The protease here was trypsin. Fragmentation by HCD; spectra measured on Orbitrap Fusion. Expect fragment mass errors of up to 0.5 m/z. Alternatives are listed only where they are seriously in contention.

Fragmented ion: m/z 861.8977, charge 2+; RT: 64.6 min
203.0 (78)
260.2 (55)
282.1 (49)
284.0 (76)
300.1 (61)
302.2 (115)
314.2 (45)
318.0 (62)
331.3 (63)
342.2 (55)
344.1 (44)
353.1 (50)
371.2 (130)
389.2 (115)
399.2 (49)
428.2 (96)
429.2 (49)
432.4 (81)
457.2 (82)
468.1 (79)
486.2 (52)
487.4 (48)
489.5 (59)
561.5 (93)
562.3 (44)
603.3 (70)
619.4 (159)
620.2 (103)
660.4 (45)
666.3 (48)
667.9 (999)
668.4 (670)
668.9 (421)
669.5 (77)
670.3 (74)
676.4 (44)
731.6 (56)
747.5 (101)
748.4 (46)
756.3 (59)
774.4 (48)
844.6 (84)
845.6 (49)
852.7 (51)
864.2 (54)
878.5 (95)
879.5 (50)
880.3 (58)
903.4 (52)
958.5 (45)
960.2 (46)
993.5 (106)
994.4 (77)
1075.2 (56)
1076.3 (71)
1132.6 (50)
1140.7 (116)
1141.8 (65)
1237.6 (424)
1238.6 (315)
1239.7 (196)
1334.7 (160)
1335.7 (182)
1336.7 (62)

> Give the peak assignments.
260.2 = y2; 331.3 = y3; 432.4 = y4; 561.5 = y5; 660.4 = y6; 747.5 = y7; 878.5 = y8; 993.5 = y9; 1140.7 = y10; 1237.6 = y11; 619.4 = y11 2+; 1334.7 = y12; 667.9 = y12 2+; 302.2 = b3; 389.2 = b4; 486.2 = b5; 314.2 = y3-NH3; 371.2 = b4-H2O; 958.5 = b9-H2O; 562.3 = y5 isotope; 748.4 = y7 isotope; 879.5 = y8 isotope; 994.4 = y9 isotope; 1141.8 = y10 isotope; 1238.6 = y11 isotope

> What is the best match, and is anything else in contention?
1. ADDSPPFDMSVETALK: secure

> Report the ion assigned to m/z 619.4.
m/z 619.4 corresponds to y11 2+, i.e. the last 11 residues (PFDMSVETALK), charge 2+.